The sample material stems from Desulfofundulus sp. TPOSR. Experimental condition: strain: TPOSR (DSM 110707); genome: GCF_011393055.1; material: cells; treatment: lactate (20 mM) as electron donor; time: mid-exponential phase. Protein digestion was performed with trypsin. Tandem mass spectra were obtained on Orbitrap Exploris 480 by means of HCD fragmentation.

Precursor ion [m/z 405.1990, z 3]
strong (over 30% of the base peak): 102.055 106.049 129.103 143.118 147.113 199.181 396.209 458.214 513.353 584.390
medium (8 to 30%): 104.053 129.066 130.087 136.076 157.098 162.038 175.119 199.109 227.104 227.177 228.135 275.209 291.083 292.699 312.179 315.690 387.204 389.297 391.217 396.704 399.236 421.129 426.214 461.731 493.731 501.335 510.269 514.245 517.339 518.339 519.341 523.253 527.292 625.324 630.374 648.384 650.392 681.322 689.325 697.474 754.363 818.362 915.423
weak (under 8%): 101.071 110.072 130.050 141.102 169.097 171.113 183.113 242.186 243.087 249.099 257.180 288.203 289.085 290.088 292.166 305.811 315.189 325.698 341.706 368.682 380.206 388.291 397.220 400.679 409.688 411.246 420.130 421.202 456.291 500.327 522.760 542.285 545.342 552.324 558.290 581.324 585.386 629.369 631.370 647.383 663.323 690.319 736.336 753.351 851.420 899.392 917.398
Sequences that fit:
1) AGVAPEM(ox)MVHR (confidence 65%)
2) AGVAPEMM(ox)VHR (confidence 35%)
Localization is not certain.
From protein: Dihydroxy-acid dehydratase (ilvD, A0A6N7INU7) | Observed mass: 1212.575 Da
Assignments under the best match: 175.12 (y1) | 312.18 (y2) | 411.25 (y3) | 542.29 (y4) | 689.33 (y5) | 818.36 (y6) | 409.69 (y6++) | 915.42 (y7) | 458.21 (y7++) | 493.73 (y8++) | 129.07 (b2) | 228.14 (b3) | 625.32 (y5-CH4SO) | 400.68 (y6-H2O++) | 851.42 (y7-CH4SO) | 426.21 (y7-CH4SO++) | 461.73 (y8-CH4SO++) | 101.07 (a2) | 102.06 (imm(E)) | 104.05 (imm(M)) | 110.07 (imm(H))